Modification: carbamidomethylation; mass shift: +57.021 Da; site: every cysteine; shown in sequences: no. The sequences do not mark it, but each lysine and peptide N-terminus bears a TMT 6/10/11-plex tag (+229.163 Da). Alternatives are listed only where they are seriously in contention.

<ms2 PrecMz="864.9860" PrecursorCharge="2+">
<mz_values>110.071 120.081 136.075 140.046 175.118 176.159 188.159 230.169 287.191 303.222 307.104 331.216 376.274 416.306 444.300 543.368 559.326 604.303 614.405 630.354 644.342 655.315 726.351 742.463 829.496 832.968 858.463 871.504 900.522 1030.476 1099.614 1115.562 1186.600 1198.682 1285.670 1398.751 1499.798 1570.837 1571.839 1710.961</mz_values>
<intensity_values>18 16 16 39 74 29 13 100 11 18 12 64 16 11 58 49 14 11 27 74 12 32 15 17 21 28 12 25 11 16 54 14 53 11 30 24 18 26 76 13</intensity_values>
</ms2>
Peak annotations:
m/z 230.169: whole tag
m/z 630.354: y5
m/z 175.118: y1
m/z 331.216: b1
m/z 444.300: b2
m/z 1099.614: b8
m/z 1186.600: y10
m/z 543.368: b3
m/z 1285.670: y11
m/z 614.405: b4
m/z 871.504: b6
m/z 1398.751: y12
m/z 303.222: a1
m/z 742.463: b5
m/z 1115.562: y9
m/z 858.463: y7
m/z 1198.682: b9
m/z 416.306: a2
Top hit: TLVAQELDVQVER (confidence 0.99)
Modifications: only the fixed ones
Elemental formula: C72[13C]4H130N19[15N]O25
Calculated monoisotopic mass: 1727.9621 Da
Precursor mass error: -2.7 ppm
Explained intensity: 61%
Protein match: Ubiquitin-like domain-containing protein (NEMVEDRAFT_v1g232050, A7RNI9)
Position in protein: 28-40
Stretches of unproven order: L7-D8, Q10-E12

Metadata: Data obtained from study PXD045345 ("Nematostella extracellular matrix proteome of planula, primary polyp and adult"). The sample is from Nematostella vectensis. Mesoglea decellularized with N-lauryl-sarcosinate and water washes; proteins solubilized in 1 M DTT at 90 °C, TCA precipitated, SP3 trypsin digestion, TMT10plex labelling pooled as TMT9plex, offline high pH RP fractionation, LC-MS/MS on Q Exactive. Sample details: material: decellularized mesoglea (extracellular matrix). Digestion: trypsin. What were the spectra measured on? Q Exactive.